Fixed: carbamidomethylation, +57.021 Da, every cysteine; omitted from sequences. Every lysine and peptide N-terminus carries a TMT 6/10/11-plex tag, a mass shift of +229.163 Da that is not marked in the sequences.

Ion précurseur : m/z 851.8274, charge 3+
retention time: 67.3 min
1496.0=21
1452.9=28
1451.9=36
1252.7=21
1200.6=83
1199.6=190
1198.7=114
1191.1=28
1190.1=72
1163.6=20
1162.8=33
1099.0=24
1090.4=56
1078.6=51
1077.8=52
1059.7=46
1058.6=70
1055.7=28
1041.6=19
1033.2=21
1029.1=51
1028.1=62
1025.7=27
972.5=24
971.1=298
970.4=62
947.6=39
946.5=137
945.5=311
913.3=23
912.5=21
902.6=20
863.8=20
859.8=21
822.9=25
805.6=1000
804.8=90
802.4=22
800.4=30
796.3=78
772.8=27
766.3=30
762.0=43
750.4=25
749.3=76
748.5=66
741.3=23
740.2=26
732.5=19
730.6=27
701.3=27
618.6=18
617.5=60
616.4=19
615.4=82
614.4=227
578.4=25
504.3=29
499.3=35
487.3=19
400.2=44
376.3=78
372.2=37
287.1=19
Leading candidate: GIVDSEDLPLNVGREILQK (99%)
Mods: only the fixed ones
Elemental formula: C107[13C]8H195N27[15N]2O35
Calculated mass: 2552.4579 Da
Mass error: +0.9 ppm
Matched intensity: 37%
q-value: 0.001
Taxon: Pelagomonas calceolata
Observed mass: 2552.460 Da
Labelled peaks:
287.1	b1
372.2	a2
376.3	y1
400.2	b2
499.3	b3
504.3	y2
578.4	b9++
614.4	b4
615.4	b4 isotope
617.5	y3
618.6	y3 isotope
701.3	b5
730.6	y4
748.5	y11++
802.4	a6
804.8	y12++
912.5	b15++
945.5	b7
946.5	b7 isotope
1025.7	b17++
1028.1	y16++
1055.7	y7-NH3
1058.6	b8
1059.7	b8 isotope
1077.8	y17++
1496.0	y11

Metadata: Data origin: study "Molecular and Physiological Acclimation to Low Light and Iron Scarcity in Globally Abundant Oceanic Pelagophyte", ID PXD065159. Sample source (organism): Pelagomonas calceolata. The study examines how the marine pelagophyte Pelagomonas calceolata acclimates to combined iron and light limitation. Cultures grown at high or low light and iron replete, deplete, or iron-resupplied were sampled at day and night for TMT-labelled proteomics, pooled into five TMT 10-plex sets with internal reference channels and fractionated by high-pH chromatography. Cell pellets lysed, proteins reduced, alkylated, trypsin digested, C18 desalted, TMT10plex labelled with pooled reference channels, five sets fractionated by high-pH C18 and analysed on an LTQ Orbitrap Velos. Experimental condition: strain: CCMP1756; material: cells; medium: Aquil synthetic seawater; mixed conditions: iron replete, deplete and resupply at high and low light, day and night, plus pooled reference; fraction: 3. enzyme=trypsin. Acquisition details: instrument LTQ Orbitrap Velos, fragmentation CID. Fragments were measured at unit resolution, so match them within 0.5 m/z.